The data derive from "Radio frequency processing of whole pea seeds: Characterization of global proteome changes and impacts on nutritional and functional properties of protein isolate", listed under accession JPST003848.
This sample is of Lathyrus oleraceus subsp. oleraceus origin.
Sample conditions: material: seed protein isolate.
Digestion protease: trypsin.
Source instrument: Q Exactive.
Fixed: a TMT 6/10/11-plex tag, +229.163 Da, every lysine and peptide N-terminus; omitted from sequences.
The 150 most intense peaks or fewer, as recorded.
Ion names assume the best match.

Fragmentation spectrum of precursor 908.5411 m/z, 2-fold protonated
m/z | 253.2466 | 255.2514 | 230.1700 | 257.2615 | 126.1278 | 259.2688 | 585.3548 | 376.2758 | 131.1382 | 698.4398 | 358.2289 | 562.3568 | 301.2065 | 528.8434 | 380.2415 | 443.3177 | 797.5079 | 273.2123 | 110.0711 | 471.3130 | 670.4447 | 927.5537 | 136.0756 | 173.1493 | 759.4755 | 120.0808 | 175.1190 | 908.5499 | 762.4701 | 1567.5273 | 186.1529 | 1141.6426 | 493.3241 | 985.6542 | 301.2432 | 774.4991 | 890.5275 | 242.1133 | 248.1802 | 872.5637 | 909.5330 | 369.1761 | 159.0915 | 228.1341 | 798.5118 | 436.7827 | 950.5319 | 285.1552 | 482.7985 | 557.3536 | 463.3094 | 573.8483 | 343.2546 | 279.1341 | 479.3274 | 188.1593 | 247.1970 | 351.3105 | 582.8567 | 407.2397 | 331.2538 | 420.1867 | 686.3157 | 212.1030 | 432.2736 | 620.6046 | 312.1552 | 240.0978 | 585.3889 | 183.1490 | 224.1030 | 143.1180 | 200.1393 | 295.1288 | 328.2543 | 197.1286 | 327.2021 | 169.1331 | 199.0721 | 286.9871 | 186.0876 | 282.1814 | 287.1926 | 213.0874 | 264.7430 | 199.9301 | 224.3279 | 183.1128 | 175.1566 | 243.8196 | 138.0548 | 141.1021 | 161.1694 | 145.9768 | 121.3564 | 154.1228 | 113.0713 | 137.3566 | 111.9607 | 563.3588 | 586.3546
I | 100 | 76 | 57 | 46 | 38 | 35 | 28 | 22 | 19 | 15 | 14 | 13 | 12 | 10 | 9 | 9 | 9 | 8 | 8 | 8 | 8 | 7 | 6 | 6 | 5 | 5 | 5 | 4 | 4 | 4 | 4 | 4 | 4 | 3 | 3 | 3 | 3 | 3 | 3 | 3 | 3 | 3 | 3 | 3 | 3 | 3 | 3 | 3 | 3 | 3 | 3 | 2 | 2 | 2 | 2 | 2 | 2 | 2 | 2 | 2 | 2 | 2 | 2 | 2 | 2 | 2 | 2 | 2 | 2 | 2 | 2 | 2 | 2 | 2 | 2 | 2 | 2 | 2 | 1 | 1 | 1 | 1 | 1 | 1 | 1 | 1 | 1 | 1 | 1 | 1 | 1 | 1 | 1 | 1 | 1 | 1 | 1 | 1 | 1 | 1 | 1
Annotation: 376.2758 -> y1 +K, 562.3568 -> y2 +W, 762.4701 -> y4 +SL, 890.5275 -> y5 +Q, 301.2065 -> b1 +A, 358.2289 -> b2 +G, 471.3130 -> b3 +L, 585.3548 -> b4 +N, 698.4398 -> b5 +I, 797.5079 -> b6 +V, 1141.6426 -> b9 +EQS, 273.2123 -> a1, 443.3177 -> a3, 670.4447 -> a5, 285.1552 -> int GLN, 327.2021 -> int NIV, 159.0915 -> imm. W, 230.1700 -> cleaved tag, 126.1278 -> tag reporter, 131.1382 -> tag reporter, 563.3588 -> y2 isotope, 586.3546 -> b4 isotope, 798.5118 -> b6 isotope
Peptide matches:
1. AGLNIVEQSLWK	99%
PTMs: only the fixed ones
Matched intensity: 38%
Backbone bonds with an ion: 11 of 11
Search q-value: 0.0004
Precursor neutral mass: 1815.068 Da
Stretches of unproven order: none